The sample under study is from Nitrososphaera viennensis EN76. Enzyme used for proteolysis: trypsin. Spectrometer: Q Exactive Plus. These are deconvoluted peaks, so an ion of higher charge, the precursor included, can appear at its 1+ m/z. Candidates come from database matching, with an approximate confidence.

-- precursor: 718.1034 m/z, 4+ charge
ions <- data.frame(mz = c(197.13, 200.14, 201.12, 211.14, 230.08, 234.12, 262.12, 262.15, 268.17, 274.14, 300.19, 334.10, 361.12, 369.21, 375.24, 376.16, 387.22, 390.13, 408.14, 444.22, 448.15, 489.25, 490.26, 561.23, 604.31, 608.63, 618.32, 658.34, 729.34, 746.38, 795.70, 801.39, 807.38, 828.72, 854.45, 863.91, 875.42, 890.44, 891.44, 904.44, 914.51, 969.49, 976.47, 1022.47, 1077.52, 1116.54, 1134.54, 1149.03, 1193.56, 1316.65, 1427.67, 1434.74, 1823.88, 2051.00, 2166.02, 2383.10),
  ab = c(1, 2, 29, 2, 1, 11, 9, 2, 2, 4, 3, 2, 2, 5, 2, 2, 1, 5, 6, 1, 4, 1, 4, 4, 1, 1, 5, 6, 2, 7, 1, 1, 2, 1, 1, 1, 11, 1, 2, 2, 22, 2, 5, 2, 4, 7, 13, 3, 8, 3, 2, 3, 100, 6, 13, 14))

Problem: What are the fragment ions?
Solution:
  201.12 b2
  211.14 internal IP
  230.08 internal DN
  274.14 internal SVS
  300.19 b3
  334.10 internal SMD
  361.12 internal MDN
  369.21 b4-H2O
  387.22 b4
  448.15 internal SMDN
  489.25 y4
  608.63 y15^3+
  801.39 b8-H2O
  807.38 y13^2+
  863.91 y14^2+
  890.44 y8
  1149.03 y19^2+
  1427.67 y12
  1823.88 y15
  2051.00 y17
  2166.02 y18

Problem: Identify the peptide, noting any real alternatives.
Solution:
1. SLVSVSMDNIPLWHERDLSNSANER: near certain

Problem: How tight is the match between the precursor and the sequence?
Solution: The m/z calculates to 718.1029, so the error is +0.7 ppm.

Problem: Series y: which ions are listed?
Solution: y4, y8, y12, y13, y14, y15, y17, y18 and y19.

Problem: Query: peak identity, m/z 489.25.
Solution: The identity of the m/z 489.25 peak is y4: the last 4 residues (ANER), charge 1+.

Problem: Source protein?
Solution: Adenylosuccinate lyase (purB, A0A060HRD3), residues 315 to 339.